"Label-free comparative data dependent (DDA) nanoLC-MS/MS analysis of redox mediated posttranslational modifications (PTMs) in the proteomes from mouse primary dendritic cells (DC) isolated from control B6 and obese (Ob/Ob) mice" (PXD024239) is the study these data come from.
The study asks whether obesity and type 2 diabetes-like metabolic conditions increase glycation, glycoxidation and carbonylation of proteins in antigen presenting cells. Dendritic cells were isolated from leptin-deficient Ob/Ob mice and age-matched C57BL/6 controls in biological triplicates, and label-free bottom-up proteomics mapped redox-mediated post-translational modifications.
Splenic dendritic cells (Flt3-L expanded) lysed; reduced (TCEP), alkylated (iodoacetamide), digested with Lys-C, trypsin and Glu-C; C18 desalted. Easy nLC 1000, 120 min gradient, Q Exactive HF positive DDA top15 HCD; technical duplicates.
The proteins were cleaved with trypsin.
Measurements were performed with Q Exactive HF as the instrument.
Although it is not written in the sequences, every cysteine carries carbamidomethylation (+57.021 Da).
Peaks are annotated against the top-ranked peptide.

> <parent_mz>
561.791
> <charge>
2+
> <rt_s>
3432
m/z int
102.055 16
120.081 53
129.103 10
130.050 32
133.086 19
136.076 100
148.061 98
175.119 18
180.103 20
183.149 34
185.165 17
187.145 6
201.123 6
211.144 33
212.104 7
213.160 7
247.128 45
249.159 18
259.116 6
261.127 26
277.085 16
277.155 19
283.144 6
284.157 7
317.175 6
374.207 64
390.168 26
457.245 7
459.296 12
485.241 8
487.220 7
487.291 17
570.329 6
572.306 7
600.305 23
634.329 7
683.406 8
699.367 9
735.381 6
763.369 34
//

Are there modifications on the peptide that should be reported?
Yes (oxidation on M2).

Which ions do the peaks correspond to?
102.055 is imm(E) | 130.050 is y1-H2O | 136.076 is imm(Y) | 148.061 is y1 | 183.149 is internal PI-CO | 185.165 is internal LV-CO | 211.144 is internal PI | 213.160 is internal LV | 247.128 is y2 | 249.159 is internal IY-CO | 261.127 is b2 | 277.085 is internal M(ox)E | 277.155 is internal IY | 374.207 is internal PIY | 390.168 is b3 | 487.220 is b4 | 487.291 is internal PIYL | 600.305 is b5 | 699.367 is b6-CH4SO | 763.369 is b6

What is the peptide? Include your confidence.
LM(ox)EPIYLVE
ID confidence: secure
Competing matches: none close

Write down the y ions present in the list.
y1 and y2.

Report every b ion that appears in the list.
b2, b3, b4, b5 and b6.

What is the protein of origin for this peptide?
Elongation factor 2 (Eef2, P58252), residues 740 to 748.